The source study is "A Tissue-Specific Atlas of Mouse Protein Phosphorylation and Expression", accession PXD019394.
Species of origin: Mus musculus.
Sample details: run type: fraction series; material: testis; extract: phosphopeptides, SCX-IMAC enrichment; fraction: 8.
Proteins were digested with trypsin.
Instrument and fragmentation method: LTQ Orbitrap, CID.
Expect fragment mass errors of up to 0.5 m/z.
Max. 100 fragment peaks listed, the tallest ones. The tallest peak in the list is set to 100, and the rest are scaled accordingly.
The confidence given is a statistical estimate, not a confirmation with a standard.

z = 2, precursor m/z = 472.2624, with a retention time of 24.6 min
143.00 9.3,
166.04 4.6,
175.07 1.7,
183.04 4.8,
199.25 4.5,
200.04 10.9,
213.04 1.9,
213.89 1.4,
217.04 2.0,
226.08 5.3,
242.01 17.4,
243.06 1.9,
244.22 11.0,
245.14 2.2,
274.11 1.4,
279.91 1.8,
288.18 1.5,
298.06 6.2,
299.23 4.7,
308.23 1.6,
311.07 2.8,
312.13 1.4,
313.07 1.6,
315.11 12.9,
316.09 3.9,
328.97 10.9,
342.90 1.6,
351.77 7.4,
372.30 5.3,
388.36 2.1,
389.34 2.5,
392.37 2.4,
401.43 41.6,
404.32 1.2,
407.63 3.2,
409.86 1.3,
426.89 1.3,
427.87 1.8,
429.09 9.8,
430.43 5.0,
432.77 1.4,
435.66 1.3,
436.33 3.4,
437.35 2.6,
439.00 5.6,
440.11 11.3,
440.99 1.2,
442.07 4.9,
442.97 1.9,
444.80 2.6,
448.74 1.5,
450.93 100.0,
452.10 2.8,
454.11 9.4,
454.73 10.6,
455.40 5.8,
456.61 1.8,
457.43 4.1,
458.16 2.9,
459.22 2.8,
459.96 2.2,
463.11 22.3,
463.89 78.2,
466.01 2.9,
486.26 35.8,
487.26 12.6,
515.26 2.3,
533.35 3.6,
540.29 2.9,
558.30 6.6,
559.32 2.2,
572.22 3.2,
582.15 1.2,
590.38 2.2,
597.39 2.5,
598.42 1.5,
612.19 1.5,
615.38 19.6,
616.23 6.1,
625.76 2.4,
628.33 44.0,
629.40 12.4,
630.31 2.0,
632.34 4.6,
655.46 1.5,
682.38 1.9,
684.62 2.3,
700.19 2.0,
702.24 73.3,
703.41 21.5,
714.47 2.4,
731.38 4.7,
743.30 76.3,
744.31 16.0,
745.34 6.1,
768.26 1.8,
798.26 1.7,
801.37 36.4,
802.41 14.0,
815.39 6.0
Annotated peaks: 244.22 y2; 372.30 y3; 429.09 y4; 486.26 y5; 615.38 y6; 702.24 y7; 801.37 y8; 401.43 y8 2+; 143.00 b1; 242.01 b2; 328.97 b3; 458.16 b4; 515.26 b5; 572.22 b6; 226.08 y2-H2O; 311.07 b3-H2O; 440.11 b4-H2O; 463.11 prec-H2O 2+; 440.99 b4-H2O isotope; 487.26 y5 isotope; 616.23 y6 isotope; 703.41 y7 isotope; 802.41 y8 isotope
Best match: (carb)-VVSEGGKPK
Confidence: moderate, 80%
Neutral mass: 942.510 Da